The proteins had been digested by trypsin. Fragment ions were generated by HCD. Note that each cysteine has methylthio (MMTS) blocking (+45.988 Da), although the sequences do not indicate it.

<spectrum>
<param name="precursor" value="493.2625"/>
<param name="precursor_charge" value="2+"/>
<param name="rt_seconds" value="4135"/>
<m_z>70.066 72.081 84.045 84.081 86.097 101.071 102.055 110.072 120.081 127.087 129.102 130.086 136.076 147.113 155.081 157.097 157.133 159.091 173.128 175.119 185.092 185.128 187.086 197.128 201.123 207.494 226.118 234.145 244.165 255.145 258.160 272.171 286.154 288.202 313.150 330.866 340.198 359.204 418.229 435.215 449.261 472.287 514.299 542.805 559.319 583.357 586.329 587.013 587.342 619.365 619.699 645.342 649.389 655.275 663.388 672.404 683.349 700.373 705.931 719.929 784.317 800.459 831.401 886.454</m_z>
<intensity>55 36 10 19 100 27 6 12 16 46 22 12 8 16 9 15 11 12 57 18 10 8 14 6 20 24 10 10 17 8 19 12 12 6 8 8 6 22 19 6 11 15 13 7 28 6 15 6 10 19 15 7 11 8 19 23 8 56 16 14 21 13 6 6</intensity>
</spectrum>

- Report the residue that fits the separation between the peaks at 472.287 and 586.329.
  The gap amounts to 114.042; the matching residue is asparagine (N) at residue mass 114.043.

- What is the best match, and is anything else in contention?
  1. VWNNLSPR: secure

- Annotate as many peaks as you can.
  70.066 [imm P], 72.081 [imm V], 86.097 [imm L/I], 159.091 [imm W], 175.119 [y1], 255.145 [y2-NH3], 258.160 [a2], 272.171 [y2], 286.154 [b2], 359.204 [y3], 435.215 [y7-NH3(2+)], 472.287 [y4], 586.329 [y5], 683.349 [y6-NH3], 700.373 [y6], 886.454 [y7]

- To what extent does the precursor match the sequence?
  The theoretical m/z is 493.2643, which gives an error of -3.7 ppm.

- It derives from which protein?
  Ribosomal biogenesis protein LAS1L (Las1l, A2BE28), residues 280 to 287.

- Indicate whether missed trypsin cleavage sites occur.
  No missed sites.

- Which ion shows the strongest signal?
  m/z 86.097 represents imm L/I, namely the immonium ion of leucine or isoleucine.